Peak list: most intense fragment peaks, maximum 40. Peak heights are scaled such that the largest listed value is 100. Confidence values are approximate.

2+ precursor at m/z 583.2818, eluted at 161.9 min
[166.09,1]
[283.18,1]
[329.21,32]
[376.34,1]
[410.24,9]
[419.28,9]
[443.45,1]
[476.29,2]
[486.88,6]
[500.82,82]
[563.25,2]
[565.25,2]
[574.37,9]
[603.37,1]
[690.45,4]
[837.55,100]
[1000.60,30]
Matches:
1. [TMT6plex]-VNC[Carbamidomethyl]SFYF (prob. 99%)
Elemental formula: C52[13C]4H77N10[15N]O14S
Error: +1.2 ppm
Explained intensity: 61%
Cleavages seen: 3 of 6
Order not fixed by the main ion series: V1-C3, F5-Y6
Assignments:
y(1)+: 166.09
y(2)+ or b(1)+: 329.21
y(3)+: 476.29
p-H2O++: 574.37
b(3)+: 603.37
b(4)+: 690.45
y(6)+ or b(5)+: 837.55
b(6)+: 1000.60

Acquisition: Sample from Homo sapiens. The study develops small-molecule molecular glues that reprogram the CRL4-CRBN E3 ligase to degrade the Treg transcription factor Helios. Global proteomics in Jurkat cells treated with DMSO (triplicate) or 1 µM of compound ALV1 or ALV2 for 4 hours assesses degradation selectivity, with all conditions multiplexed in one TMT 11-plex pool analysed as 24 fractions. The sample: run type: fraction series; strain: Jurkat; material: cells; health: T-cell acute lymphoblastic leukemia cell line; time: 4 hours; tmt channels: vehicle (DMSO) x3, ALV1 1 µM, ALV2 1 µM; fraction: 21. Digestion was done with trypsin. Spectra were acquired by CID fragmentation; the instrument was Orbitrap Fusion Lumos. Expect fragment mass errors of up to 0.5 m/z.